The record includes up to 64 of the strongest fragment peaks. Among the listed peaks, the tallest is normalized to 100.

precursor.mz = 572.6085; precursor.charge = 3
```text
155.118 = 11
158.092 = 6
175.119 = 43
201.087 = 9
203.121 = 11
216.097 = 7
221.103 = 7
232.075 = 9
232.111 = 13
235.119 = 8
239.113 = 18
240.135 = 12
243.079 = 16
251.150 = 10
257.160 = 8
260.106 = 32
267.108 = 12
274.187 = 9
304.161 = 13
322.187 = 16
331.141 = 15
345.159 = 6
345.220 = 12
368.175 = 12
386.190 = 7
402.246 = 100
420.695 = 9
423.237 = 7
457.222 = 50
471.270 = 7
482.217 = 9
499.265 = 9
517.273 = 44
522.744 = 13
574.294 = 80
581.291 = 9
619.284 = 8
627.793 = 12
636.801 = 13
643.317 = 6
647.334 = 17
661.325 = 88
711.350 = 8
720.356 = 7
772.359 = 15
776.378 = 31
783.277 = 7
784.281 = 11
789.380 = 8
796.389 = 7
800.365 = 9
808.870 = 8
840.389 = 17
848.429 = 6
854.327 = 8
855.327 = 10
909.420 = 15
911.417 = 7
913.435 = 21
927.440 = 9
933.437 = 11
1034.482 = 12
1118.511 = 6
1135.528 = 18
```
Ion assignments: 158.092 (y1-NH3+), 175.119 (y1+), 216.097 (internal-SQ), 221.103 (internal-HT-H2O), 232.075 (internal-C(cam)A), 232.111 (a2+), 239.113 (internal-HT), 251.150 (internal-IH), 257.160 (y2-NH3+), 260.106 (b2+), 274.187 (y2+), 322.187 (internal-AIH), 331.141 (b3+), 345.159 (internal-C(cam)AI), 345.220 (y3+), 386.190 (y8-H2O++), 402.246 (y4+), 423.237 (internal-AIHT), 482.217 (internal-C(cam)AIH), 517.273 (y5+), 574.294 (y6+), 581.291 (b5+), 627.793 (y13-H2O++), 636.801 (y13++), 643.317 (y7-H2O+), 661.325 (y7+), 720.356 (y15-NH3++), 772.359 (y8-NH3+), 789.380 (y8+), 800.365 (y16-NH3++), 808.870 (y16++), 840.389 (b8+), 909.420 (b9-H2O+), 927.440 (b9+), 933.437 (y10+), 1034.482 (y11+), 1118.511 (y12-NH3+), 1135.528 (y12+)
Peptide call: VC(cam)AIHTTGSQSGN(deam)GAVR 99%
Chemical formula: C68H114N24O26S
Precursor mass error: -1.2 ppm
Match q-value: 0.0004
Species: Ruegeria pomeroyi
Residues the ladder does not order: none

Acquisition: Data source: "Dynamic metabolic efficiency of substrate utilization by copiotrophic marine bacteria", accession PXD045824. The study covers Alteromonas macleodii and Ruegeria pomeroyi DSS-3. Experimental condition: strain: DSS-3; material: cells; medium: acetate. The proteins underwent trypsin digestion. These spectra were measured on Orbitrap Fusion.